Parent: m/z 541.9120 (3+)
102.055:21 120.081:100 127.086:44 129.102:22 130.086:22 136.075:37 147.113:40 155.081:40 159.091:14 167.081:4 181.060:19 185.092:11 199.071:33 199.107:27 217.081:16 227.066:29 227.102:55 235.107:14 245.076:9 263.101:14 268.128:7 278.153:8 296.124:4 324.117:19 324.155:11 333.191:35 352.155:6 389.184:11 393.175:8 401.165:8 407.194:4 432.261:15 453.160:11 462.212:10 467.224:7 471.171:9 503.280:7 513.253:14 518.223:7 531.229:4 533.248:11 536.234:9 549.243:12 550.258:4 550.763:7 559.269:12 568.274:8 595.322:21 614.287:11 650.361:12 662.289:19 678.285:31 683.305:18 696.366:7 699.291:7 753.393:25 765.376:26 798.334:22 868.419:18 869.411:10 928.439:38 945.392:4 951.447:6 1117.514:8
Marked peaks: y1 147.113; y2 333.191; y3 432.261; y4 595.322; y5 696.366; y6 753.393; y7 868.419; b2 245.076; b4 471.171; y1-H2O 129.102; y1-NH3 130.086; y8-H2O 951.447; y10-H2O 2+ 568.274; b2-H2O 227.066; b3-H2O 324.117; b4-H2O 453.160; a1 102.055; a2 217.081; p-NH3 3+ 536.234; internal PEP 324.155; internal PSTD 401.165; imm(Y) 136.075; imm(W) 159.091
Plausible peptides:
1. EDPEPSTDGTYVWK (very strong)
Formula: C72H102N16O27
Theoretical neutral mass: 1622.7100 Da
Mass error: +2.5 ppm
Cleavages seen: 9 of 13
From protein: Prenylcysteine oxidase 1 (PCYOX1, Q9UHG3)
Residues: 393-406
Protein's organism: Homo sapiens
Observed mass: 1622.714 Da
Order not fixed by the main ion series: E1-D2, P3-E4, P5-T7

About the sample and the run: Taxonomy: Homo sapiens. Sample conditions: material: colorectal tissue, microdissected cells (FFPE); clinical group: normal mucosa. Peptides were generated by digestion with trypsin. Fragmentation: HCD.